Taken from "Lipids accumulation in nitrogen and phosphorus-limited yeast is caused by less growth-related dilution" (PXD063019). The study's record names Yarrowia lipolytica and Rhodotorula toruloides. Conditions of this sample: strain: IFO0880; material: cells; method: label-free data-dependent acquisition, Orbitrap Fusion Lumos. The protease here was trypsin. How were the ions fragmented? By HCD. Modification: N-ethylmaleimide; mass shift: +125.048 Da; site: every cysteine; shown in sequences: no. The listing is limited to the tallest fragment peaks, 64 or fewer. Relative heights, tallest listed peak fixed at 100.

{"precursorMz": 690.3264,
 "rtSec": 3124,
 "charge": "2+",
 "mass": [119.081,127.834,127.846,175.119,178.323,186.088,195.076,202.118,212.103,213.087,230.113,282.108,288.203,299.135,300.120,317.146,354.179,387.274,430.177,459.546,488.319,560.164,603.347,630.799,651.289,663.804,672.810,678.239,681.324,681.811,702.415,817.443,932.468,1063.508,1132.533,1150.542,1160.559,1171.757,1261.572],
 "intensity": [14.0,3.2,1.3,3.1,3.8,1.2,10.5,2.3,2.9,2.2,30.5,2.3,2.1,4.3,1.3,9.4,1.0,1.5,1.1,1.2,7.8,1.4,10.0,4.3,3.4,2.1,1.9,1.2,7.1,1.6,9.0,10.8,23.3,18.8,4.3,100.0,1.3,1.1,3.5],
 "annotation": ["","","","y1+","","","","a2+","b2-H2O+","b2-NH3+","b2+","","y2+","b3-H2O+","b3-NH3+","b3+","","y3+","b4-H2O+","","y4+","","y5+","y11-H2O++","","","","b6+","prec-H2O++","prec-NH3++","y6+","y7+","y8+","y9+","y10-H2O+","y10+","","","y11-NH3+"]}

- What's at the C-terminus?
  Arginine, symbol R.

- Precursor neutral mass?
  Neutral mass = 2 × (m/z − 1.00728) = 1378.638 Da.

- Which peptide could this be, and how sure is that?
  TQSMDDVDTVLR - confident, 99%

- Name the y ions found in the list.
  y1, y2, y3, y4, y5, y6, y7, y8, y9 and y10.

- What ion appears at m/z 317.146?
  That's b3+ at m/z 317.146, in other words the first 3 residues (TQS), charge 1+.

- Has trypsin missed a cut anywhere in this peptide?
  Zero missed sites.